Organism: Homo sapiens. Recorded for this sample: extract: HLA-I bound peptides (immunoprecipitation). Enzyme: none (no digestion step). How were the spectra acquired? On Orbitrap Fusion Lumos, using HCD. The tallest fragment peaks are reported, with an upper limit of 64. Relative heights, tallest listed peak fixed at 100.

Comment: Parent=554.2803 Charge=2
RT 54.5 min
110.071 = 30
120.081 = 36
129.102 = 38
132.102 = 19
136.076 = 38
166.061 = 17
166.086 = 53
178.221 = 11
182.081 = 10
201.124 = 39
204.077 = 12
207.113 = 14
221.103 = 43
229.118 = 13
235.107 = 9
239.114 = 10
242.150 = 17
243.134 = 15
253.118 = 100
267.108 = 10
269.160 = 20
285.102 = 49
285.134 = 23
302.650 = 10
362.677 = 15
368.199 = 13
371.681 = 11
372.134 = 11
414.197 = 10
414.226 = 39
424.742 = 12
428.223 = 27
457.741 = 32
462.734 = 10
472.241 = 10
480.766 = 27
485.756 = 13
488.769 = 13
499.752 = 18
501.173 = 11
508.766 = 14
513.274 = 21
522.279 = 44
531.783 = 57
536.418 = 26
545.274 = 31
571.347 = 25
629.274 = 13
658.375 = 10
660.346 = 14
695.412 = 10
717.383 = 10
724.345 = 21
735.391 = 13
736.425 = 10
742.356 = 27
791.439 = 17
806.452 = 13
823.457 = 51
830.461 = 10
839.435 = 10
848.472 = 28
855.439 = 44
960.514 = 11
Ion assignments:
  166.086 y1+
  253.118 y2+
  736.425 y6+
  823.457 y7+
  960.514 y8+
  480.766 y8++
  285.102 b2+
  372.134 b3+
  501.173 b4+
  629.274 b5+
  742.356 b6+
  371.681 b6++
  855.439 b7+
  428.223 b7++
  235.107 y2-H2O+
  221.103 b2-CH4SO+
  724.345 b6-H2O+
  362.677 b6-H2O++
  791.439 b7-CH4SO+
  462.734 b8-H2O++
  522.279 parent-CH4SO++
  545.274 parent-H2O++
  201.124 internal-LS
  110.071 immonium H
  120.081 immonium F
Ranked matches:
1) M[+15.9949]HSEKLLSF: 0.99
Modified residues: oxidation on M1; Precursor error: +2.7 ppm; Share of listed intensity explained: 51%; From protein: Nuclear receptor subfamily 1 group D member 1 (NR1D1, P20393); Taxon: Homo sapiens